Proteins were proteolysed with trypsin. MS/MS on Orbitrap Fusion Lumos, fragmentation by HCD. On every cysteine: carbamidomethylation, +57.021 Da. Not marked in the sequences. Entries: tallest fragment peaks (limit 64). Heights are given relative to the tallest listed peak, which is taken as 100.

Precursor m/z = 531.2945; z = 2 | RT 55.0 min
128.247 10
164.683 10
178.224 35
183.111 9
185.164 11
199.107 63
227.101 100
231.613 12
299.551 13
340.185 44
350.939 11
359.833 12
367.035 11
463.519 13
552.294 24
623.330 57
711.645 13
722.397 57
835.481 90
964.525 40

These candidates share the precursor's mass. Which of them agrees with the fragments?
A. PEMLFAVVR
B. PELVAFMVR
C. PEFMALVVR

(B)
b and y ions matched: 3 for A, 7 for B and 3 for C.

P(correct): 0.99
Peaks accounted for: 199.107: a2, 227.101: b2, 340.185: b3, 552.294: y4, 623.330: y5, 722.397: y6, 835.481: y7, 964.525: y8